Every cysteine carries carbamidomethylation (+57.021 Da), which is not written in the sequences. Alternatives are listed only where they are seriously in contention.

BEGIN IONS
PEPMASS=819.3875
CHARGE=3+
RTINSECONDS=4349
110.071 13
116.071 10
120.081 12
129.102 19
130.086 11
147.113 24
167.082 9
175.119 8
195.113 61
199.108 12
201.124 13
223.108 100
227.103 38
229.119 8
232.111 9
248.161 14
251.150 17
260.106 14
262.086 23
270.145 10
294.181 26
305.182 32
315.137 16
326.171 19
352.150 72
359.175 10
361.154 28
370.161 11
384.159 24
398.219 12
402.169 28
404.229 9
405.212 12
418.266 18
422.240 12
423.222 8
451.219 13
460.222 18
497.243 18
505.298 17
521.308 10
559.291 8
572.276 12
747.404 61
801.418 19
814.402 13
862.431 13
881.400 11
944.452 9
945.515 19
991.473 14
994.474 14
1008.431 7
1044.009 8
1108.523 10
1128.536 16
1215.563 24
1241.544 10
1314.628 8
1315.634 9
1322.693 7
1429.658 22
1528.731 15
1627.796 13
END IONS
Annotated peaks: 110.07 [H immonium] | 116.07 [a1] | 120.08 [F immonium] | 129.10 [y1-H2O] | 130.09 [y1-NH3] | 147.11 [y1] | 199.11 [internal PE-CO] | 201.12 [internal VT] | 223.11 [b2-H2O] | 227.10 [internal PE] | 229.12 [internal EV] | 232.11 [internal CV-CO] | 260.11 [internal CV] | 262.09 [internal TC] | 294.18 [y2] | 326.17 [internal PEV] | 352.15 [b3-H2O] | 359.18 [internal CVV] | 361.15 [internal VTC] | 370.16 [b3] | 404.23 [y3-H2O] | 405.21 [y3-NH3] | 422.24 [y3] | 451.22 [b4-H2O] | 460.22 [internal VTCV] | 521.31 [y4] | 747.40 [y6] | 814.40 [y14(2+)] | 862.43 [y7] | 991.47 [y8] | 994.47 [y17(2+)] | 1044.01 [y18(2+)] | 1108.52 [y19(2+)] | 1128.54 [y9] | 1215.56 [y10] | 1314.63 [y11] | 1315.63 [y11+i] | 1429.66 [y12] | 1528.73 [y13] | 1627.80 [y14]
Top candidate: (+42.01)-TPEVTCVVVDVSHEDPEVQFK, probable, 90%
Mods: acetylation on the N-terminus | Calculated monoisotopic mass: 2455.1577 Da | Precursor error: -6.9 ppm | Intensity explained: 67% | Bonds covered: 16 of 20 | Protein match: Immunoglobulin heavy constant gamma 3 (IGHG3, P01860) | Protein's organism: Homo sapiens | Precursor neutral mass: 2455.141 Da | Order taken from the database: T1-P2, T5-V7, P16-E17

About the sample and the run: Sample organism: Homo sapiens. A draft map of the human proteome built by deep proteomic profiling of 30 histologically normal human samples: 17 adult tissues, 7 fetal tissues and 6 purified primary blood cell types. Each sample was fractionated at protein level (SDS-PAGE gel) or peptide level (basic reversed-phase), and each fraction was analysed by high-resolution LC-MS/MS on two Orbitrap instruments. Recorded for this sample: clinical group: histologically normal; time: adult; material: testis; extract: SDS-PAGE gel protein fractionation; method: gel fractionation, LTQ Orbitrap Elite; fraction: 12. Proteolysis was carried out with trypsin. The fragmentation method was HCD.